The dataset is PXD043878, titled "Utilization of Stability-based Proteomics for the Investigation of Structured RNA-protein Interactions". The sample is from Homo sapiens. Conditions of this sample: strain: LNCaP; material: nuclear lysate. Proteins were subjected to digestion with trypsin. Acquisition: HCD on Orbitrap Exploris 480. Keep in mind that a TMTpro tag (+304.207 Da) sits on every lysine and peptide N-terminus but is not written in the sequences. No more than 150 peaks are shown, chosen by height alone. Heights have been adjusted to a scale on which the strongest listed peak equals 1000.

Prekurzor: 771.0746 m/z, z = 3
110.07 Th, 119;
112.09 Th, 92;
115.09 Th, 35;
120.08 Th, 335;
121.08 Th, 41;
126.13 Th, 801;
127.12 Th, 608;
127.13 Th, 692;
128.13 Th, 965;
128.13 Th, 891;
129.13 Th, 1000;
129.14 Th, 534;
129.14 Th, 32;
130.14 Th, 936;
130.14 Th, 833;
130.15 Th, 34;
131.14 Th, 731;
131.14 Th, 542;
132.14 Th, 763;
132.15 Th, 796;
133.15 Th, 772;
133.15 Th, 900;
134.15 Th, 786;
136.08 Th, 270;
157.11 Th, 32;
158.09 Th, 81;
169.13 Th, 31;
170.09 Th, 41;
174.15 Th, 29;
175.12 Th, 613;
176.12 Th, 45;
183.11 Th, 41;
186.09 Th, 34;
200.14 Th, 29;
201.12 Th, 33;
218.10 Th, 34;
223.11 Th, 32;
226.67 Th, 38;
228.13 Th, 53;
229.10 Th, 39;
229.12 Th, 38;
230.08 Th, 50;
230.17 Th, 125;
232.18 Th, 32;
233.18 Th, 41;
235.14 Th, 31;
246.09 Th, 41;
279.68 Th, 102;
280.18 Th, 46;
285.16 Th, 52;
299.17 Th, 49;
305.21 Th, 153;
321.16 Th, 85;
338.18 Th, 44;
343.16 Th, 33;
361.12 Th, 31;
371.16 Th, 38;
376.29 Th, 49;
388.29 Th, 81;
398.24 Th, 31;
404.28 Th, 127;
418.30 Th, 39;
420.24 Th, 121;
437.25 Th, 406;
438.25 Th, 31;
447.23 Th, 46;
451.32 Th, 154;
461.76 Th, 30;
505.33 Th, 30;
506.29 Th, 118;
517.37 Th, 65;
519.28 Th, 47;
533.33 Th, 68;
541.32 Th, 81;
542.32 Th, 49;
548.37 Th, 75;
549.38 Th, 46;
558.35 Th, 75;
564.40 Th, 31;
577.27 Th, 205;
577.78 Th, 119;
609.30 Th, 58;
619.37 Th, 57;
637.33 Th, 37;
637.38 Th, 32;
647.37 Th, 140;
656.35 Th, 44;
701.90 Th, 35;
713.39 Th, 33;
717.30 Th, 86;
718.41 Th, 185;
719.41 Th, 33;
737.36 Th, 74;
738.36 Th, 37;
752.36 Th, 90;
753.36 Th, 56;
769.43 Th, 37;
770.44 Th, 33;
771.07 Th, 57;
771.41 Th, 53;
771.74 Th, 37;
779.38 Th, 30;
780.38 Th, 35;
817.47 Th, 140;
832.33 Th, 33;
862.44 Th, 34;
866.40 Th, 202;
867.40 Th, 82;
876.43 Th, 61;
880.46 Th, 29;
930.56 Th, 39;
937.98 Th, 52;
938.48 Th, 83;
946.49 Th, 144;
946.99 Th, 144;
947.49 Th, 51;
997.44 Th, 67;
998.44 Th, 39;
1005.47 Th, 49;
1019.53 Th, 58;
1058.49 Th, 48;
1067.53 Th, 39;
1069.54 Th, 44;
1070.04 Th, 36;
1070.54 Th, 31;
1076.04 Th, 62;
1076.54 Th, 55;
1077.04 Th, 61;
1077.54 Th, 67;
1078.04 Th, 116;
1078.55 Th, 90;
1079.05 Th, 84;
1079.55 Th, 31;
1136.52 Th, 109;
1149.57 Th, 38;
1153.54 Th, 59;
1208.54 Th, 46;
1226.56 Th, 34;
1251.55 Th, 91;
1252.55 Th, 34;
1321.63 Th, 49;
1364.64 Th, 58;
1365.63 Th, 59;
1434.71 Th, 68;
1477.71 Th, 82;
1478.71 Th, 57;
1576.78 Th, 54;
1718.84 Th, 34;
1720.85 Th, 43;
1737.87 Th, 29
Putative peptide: DINAVLIDMERQGDVYR
Confidence in the match: 0.99
Modified residues: only the fixed ones
Molecular formula: C93[13C]7H164N26[15N]2O32S
Precursor mass error: +2.5 ppm
Protein: Double-stranded RNA-specific adenosine deaminase (ADAR, P55265)
Position in protein: 329-345
Organism: Homo sapiens
Precursor neutral mass: 2310.202 Da
What each peak is:
175.12 → y1 +R
338.18 → y2 +Y
437.25 → y3 +V
609.30 → y5 +GD
737.36 → y6 +Q
447.23 → y7++ +R
1153.54 → y9 +ME
577.27 → y9++
946.49 → y16++
420.24 → b1 +D
533.33 → b2 +I
647.37 → b3 +N
718.41 → b4 +A
817.47 → b5 +V
930.56 → b6 +L
937.98 → b14++
157.11 → y1-H2O
158.09 → y1-NH3
321.16 → y2-NH3
876.43 → y7-NH3
1005.47 → y8-NH3
1136.52 → y9-NH3
1251.55 → y10-NH3
1364.64 → y11-NH3
1477.71 → y12-NH3
1576.78 → y13-NH3
505.33 → a2
619.37 → a3
771.07 → prec+++
186.09 → internal NA
200.14 → internal IN-CO
201.12 → internal ID-CO
228.13 → internal IN
229.12 → internal ID
285.16 → internal NAV
299.17 → internal INA
398.24 → internal INAV
112.09 → imm(R-NH3)
136.08 → imm(Y)
305.21 → whole tag
126.13 → reporter
127.12 → reporter
127.13 → reporter
128.13 → reporter
128.13 → reporter
129.13 → reporter
129.14 → reporter
129.14 → reporter
130.14 → reporter
130.14 → reporter
130.15 → reporter
131.14 → reporter
131.14 → reporter
132.14 → reporter
132.15 → reporter
133.15 → reporter
133.15 → reporter
134.15 → reporter
176.12 → y1 isotope
438.25 → y3 isotope
577.78 → y9++ isotope
719.41 → b4 isotope
738.36 → y6 isotope
771.41 → prec+++ isotope
771.74 → prec+++ 2nd isotope
938.48 → b14++ isotope
946.99 → y16++ isotope
947.49 → y16++ 2nd isotope
1252.55 → y10-NH3 isotope
1365.63 → y11-NH3 isotope
1478.71 → y12-NH3 isotope